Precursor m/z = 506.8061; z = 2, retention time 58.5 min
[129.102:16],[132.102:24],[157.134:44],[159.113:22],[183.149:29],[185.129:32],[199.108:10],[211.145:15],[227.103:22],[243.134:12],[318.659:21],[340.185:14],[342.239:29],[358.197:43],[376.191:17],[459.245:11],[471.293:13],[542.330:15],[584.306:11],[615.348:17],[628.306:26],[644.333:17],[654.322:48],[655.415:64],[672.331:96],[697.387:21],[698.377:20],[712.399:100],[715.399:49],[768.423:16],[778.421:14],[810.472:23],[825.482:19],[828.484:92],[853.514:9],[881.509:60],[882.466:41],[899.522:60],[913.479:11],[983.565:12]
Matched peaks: {"y1": 132.10, "y3": 358.20, "y4": 459.25, "y6": 715.40, "y7": 828.48, "y8": 899.52, "b2": 185.13, "b6": 655.42, "b8": 881.51, "y2-H2O": 243.13, "y3-H2O": 340.19, "y6-H2O": 697.39, "y6-NH3": 698.38, "y7-H2O": 810.47, "a2": 157.13, "a8": 853.51, "internal-TP": 199.11, "internal-PE": 227.10, "internal-IKQT": 471.29}
Candidates: {"IAIKQTPEL": "99%"}
Mods: none | Calculated monoisotopic mass: 1011.5964 Da | Precursor mass error: +1.2 ppm | Source protein: ADAM DEC1 (ADAMDEC1, O15204) | Protein positions: 31-39 | Neutral mass: 1011.598 Da | Order taken from the database: K4-Q5, P7-E8

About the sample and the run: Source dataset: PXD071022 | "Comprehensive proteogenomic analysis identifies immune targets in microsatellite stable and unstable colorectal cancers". The sample was taken from Homo sapiens. Experimental condition: material: primary tumor tissue (colon); clinical group: colorectal adenocarcinoma; extract: HLA class I peptides (W6/32 immunoprecipitation). These peptides were analyzed without prior protease digestion. Instrument for these spectra: Orbitrap Ascend.